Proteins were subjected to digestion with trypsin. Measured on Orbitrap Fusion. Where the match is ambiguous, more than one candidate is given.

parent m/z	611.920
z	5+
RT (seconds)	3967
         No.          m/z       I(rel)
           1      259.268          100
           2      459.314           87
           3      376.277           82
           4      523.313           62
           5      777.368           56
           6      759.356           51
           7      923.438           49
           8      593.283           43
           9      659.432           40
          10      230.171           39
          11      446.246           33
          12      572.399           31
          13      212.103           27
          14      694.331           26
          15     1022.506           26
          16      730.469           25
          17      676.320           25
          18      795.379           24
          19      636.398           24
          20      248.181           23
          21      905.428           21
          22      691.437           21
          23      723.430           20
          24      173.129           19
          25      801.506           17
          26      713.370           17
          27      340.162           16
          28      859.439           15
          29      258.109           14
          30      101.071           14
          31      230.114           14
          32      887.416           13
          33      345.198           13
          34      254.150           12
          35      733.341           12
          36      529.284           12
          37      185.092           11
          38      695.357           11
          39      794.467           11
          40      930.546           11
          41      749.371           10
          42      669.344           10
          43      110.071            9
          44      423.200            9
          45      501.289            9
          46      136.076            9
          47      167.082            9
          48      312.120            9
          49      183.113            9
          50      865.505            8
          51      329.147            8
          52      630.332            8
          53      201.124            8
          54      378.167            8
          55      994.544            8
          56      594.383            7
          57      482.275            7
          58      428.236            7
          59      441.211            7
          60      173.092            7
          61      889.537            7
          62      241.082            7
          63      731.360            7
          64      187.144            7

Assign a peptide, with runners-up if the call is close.
(tmt)-DTM(ox)TTQVATVSPNQTIQEAASLM(ox)K(tmt)
Conf.: 0.99
Not ruled out: none found

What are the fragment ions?
459.314 = y2-CH4SO; 376.277 = y1; 523.313 = y2; 777.368 = b5-H2O; 923.438 = b6; 593.283 = b3; 659.432 = y4-CH4SO; 230.171 = whole tag; 446.246 = b2; 572.399 = y3-CH4SO; 212.103 = int. AAS-H2O; 694.331 = b4; 1022.506 = b7; 730.469 = y5-CH4SO; 676.320 = b4-H2O; 795.379 = b5; 636.398 = y3; 905.428 = b6-H2O; 723.430 = y4; 801.506 = y6-CH4SO; 340.162 = int. PNQ; 859.439 = b6-CH4SO; 101.071 = imm(Q); 230.114 = int. AAS; 345.198 = b1; 529.284 = b3-CH4SO; 794.467 = y5; 930.546 = y7-CH4SO; 865.505 = y6; 329.147 = int. QEA; 630.332 = b4-CH4SO; 994.544 = y7; 428.236 = b2-H2O; 441.211 = int. PNQT